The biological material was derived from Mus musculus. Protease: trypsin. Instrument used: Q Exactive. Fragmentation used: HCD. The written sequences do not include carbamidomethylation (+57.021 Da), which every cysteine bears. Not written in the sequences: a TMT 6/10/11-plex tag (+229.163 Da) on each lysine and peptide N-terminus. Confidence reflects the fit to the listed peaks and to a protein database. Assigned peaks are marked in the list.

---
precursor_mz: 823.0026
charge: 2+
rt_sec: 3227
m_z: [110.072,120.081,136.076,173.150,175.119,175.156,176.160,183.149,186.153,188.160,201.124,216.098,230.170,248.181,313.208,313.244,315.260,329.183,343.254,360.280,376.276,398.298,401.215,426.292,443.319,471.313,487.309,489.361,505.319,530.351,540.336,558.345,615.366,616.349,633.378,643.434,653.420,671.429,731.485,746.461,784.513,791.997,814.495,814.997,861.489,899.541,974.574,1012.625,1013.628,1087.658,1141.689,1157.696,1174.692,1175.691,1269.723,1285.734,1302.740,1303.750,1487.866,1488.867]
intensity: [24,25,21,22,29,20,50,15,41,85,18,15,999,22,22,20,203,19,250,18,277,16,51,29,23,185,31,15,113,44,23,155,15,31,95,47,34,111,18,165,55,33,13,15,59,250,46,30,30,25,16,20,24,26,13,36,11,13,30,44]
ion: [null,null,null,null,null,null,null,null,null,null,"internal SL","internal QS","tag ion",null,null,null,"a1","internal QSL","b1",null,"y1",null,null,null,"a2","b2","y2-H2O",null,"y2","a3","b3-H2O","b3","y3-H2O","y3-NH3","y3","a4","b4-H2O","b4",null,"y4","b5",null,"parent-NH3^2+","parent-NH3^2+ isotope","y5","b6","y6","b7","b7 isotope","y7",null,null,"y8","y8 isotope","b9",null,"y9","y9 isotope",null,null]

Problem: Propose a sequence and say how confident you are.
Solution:
* IQSLLDIQEK (very high, 99%)

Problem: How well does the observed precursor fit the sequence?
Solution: The expected m/z is 823.0005, making the error +2.6 ppm.